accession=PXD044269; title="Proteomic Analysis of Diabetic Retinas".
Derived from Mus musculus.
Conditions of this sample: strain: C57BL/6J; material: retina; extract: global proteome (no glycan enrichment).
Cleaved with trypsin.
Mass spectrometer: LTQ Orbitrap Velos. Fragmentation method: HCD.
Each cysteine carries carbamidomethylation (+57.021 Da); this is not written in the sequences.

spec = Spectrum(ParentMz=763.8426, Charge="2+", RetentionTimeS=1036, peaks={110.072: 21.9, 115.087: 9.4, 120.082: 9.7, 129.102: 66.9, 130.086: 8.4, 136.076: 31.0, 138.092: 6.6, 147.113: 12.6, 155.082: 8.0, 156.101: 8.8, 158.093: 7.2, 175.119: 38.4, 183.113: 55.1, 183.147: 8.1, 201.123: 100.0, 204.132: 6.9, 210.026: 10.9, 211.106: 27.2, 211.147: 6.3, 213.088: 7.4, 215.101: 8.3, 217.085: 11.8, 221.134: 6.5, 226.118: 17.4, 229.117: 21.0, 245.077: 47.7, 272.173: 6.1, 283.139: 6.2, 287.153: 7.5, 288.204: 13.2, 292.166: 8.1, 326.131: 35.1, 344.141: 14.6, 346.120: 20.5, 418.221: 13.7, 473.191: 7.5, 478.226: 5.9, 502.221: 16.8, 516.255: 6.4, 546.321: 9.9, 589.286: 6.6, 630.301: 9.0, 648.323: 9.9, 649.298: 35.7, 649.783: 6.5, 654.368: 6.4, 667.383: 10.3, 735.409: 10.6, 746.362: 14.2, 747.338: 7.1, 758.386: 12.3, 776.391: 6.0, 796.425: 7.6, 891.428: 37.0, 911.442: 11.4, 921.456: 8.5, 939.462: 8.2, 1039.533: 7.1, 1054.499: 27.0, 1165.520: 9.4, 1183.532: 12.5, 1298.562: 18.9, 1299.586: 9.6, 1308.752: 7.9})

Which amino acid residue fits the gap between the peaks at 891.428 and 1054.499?
The step is 163.071; tyrosine (Y) has residue mass 163.063 and matches it.

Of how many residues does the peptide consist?
Its length is 12 residues.

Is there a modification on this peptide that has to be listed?
No, none.

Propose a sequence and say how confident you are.
EVDEYKNFRPDD
Confidence in the match: very strong

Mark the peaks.
120.082  immonium F
136.076  immonium Y
201.123  a2
211.106  b2-H2O
213.088  internal PD
215.101  internal VD
229.117  b2
245.077  internal DE
292.166  internal YK
326.131  b3-H2O
344.141  b3
346.120  y3
418.221  internal NFR
473.191  b4
502.221  y4
516.255  internal FRPD
649.298  y5
649.783  y10++
891.428  y7
1054.499  y8
1165.520  y9-H2O
1183.532  y9
1298.562  y10

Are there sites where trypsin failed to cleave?
The missed-cleavage count is 1, with no cut after K6.

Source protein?
Dynamin-1 (Dnm1, P39053), residues 310 to 321.

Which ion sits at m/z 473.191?
m/z 473.191 is due to b4, that is, the first 4 residues (EVDE), charge 1+.

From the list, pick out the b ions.
b2, b3 and b4.